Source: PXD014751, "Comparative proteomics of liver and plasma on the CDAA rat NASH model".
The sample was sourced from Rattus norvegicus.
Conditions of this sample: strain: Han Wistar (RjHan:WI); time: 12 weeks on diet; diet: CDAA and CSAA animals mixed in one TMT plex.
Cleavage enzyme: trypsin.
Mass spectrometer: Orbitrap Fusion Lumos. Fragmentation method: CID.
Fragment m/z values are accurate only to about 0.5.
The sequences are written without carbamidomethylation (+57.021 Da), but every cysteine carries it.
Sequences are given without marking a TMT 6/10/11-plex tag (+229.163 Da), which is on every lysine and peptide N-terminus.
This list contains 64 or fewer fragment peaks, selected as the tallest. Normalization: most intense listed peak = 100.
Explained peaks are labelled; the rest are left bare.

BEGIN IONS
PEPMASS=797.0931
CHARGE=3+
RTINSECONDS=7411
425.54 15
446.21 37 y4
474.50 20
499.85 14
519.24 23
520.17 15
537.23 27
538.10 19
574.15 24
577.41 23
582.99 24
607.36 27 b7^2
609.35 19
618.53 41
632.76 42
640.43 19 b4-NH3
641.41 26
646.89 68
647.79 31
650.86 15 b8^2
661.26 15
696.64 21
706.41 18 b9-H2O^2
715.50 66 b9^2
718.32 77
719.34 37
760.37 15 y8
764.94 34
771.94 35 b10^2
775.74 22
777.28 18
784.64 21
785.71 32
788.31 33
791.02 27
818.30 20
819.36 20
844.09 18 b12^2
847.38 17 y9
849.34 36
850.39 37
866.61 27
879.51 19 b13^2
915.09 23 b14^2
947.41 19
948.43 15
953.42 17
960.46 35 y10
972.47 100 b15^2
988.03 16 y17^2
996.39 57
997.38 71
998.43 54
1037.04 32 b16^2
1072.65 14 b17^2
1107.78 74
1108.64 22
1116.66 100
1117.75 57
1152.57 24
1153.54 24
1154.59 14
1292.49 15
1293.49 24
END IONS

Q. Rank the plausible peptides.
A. ANLEKAQSELSGAADEAAR, probability 0.99

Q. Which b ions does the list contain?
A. b7, b8, b9, b10, b12, b13, b14, b15, b16 and b17.

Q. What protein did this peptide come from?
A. ATP synthase F(1) complex subunit delta, mitochondrial (Atp5f1d, P35434), residues 132 to 150; the same sequence is also encoded elsewhere (other genes: 1).

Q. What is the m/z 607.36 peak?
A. m/z 607.36 is assigned as b7^2, that is, the first 7 residues (ANLEKAQ), charge 2+.